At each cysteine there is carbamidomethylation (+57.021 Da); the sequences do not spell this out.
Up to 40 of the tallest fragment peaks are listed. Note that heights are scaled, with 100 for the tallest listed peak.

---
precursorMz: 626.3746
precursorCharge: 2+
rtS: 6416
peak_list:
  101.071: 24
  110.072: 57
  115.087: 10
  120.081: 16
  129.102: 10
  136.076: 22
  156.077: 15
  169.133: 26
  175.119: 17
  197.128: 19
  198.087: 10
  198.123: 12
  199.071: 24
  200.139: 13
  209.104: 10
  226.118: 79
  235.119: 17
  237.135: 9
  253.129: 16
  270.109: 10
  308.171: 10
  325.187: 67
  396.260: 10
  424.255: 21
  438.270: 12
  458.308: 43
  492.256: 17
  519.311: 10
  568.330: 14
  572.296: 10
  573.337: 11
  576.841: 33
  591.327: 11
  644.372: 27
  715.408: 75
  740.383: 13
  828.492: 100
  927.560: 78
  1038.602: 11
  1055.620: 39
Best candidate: VPQVIAADGLIR
ID confidence: 99%
Could also be: -
Formula: C56H98N16O16
Matched intensity: 71%
Cleavages seen: 9 of 11
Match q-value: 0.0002
Order taken from the database: G9-I11
Peak identities: 101.071: imm(Q); 169.133: a2; 175.119: y1; 197.128: b2; 198.123: internal-PQ-CO; 226.118: internal-PQ; 325.187: b3; 396.260: a4; 424.255: b4; 438.270: internal-PQVI; 458.308: y4; 519.311: y10-H2O²⁺; 568.330: y11-NH3²⁺; 573.337: y5; 576.841: y11²⁺; 644.372: y6; 715.408: y7; 828.492: y8; 927.560: y9; 1038.602: y10-NH3; 1055.620: y10

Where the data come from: Organism of origin: Aedes aegypti aegypti. Eggshells enriched by Dounce homogenization and filtration, extracted in 6 M guanidine HCl, ethanol precipitated, run 1 cm into SDS-PAGE gel, in-gel trypsin/LysC digestion, Q Exactive Plus nanoESI LC-MS/MS. Sample details: material: eggshell from mature ovarian follicles; extract: 6 M guanidine hydrochloride extraction, gel band; time: 4 days after blood meal. Protein cleavage by trypsin. The instrument used was Q Exactive Plus.